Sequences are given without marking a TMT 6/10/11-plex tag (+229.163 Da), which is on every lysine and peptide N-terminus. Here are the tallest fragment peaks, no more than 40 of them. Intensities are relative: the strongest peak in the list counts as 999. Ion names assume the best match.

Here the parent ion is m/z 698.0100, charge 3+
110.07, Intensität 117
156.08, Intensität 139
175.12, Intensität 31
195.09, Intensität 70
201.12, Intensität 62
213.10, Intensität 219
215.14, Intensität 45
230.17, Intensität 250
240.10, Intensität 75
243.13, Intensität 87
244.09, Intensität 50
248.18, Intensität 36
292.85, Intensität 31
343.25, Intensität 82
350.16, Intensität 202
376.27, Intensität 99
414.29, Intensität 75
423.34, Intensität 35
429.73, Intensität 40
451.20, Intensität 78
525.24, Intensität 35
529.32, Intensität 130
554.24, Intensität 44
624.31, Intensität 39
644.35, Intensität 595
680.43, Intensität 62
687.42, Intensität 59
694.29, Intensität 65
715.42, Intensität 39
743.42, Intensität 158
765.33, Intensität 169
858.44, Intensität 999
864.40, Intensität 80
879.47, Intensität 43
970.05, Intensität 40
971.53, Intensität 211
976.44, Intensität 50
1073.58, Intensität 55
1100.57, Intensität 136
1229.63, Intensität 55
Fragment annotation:
- y1 +H, 156.08
- y2 +G, 213.10
- y3 +H, 350.16
- y4 +T, 451.20
- y6 +NE, 694.29
- y7 +A, 765.33
- y8 +V, 864.40
- b1 +L, 343.25
- b2 +A, 414.29
- b3 +D, 529.32
- b4 +D, 644.35
- b5 +V, 743.42
- b6 +D, 858.44
- b7 +L, 971.53
- b8 +E, 1100.57
- y2-H2O, 195.09
- internal-LE-CO, 215.14
- internal-LE, 243.13
- internal-NE, 244.09
- imm. H, 110.07
- tag ion, 230.17
Best candidate: LADDVDLEQVANETHGH, probability 0.99
PTMs: only the fixed ones | Theoretical neutral mass: 2091.0072 Da | Matched intensity: 81% | From protein: Transitional endoplasmic reticulum ATPase (VCP, A0A8C0NHS9) | Protein positions: 390-406 | Observed mass: 2091.008 Da | Peptide ends: one end was not made by the enzyme

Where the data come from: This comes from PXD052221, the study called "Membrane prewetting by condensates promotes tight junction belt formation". In terms of species, the sample is from Canis lupus familiaris. The proteins underwent trypsin digestion. The peptides were measured on Orbitrap Fusion Lumos.